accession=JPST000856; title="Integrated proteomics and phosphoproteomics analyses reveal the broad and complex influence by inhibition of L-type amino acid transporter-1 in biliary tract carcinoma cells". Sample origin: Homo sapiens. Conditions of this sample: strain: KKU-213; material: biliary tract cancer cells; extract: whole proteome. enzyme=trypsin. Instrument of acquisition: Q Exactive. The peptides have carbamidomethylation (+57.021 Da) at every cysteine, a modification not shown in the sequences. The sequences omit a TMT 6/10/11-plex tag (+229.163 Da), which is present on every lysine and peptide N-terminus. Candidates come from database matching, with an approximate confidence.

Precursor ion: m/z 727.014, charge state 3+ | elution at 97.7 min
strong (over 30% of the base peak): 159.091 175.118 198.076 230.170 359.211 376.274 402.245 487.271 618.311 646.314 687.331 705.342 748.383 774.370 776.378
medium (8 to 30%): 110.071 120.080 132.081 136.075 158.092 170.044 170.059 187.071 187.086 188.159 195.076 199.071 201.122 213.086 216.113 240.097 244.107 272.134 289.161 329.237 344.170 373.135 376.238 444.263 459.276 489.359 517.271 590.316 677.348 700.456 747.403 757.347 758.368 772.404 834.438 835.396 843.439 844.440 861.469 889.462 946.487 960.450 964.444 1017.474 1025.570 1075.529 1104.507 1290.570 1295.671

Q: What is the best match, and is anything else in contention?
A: EQMSALGESGWQEDINR 99%

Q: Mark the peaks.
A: {"y1-17": 158.09, "W immonium": 159.09, "y1": 175.12, "int(GE)": 187.07, "int(GW-28)": 216.11, "intact tag": 230.17, "int(GW)": 244.11, "y2-17": 272.13, "y2": 289.16, "b1": 359.21, "int(QED)": 373.14, "y3": 402.25, "a2": 459.28, "b2": 487.27, "y4": 517.27, "a3": 590.32, "b3": 618.31, "y5": 646.31, "a4": 677.35, "b4-18": 687.33, "b4": 705.34, "a5": 748.38, "y6-17": 757.35, "b5-18": 758.37, "y6": 774.37, "b5": 776.38, "a6": 861.47, "b6": 889.46, "b7": 946.49, "y7": 960.45, "y8": 1017.47, "b8": 1075.53, "y9": 1104.51, "y11": 1290.57}

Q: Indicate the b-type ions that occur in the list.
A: b1, b2, b3, b4, b5, b6, b7 and b8.

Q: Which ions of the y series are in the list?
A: y1, y2, y3, y4, y5, y6, y7, y8, y9 and y11.